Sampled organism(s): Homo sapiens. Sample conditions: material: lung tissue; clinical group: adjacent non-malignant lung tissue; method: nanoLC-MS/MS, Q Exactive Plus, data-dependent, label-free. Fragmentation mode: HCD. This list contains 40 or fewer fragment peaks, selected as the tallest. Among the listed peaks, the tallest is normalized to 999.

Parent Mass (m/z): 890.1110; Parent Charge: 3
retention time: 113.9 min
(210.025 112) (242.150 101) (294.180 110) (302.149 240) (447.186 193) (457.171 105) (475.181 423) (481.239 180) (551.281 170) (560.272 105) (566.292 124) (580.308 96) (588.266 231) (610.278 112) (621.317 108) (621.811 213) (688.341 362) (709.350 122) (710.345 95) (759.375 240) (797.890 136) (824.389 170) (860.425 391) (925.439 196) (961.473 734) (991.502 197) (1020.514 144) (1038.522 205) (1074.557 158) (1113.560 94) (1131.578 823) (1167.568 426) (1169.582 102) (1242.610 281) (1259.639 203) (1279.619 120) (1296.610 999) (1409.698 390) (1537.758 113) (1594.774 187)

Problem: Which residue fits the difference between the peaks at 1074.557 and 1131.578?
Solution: The gap amounts to 57.021; the matching residue is glycine (G) at residue mass 57.021.

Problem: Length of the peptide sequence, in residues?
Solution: 23 residues.

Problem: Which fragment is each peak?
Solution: {"y2": 294.180, "y4": 551.281, "y5": 688.341, "y6": 759.375, "y7": 860.425, "y8": 961.473, "y8++": 481.239, "y9": 1074.557, "y10": 1131.578, "y10++": 566.292, "y11": 1259.639, "y17++": 991.502, "b4": 475.181, "b5": 588.266, "b7": 824.389, "b8": 925.439, "b9": 1038.522, "b10": 1167.568, "b11": 1296.610, "b12": 1409.698, "b13": 1537.758, "b14": 1594.774, "b14++": 797.890, "y10-H2O": 1113.560, "y11-NH3": 1242.610, "y11-H2O++": 621.317, "y11-NH3++": 621.811, "b4-H2O": 457.171, "b9-H2O": 1020.514, "a4": 447.186, "a5": 560.272, "internal-IQ": 242.150}

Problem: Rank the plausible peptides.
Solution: [Gln->pyro-Glu]-QDTFIVHTIEEIQGLTTAHEQFK (0.99)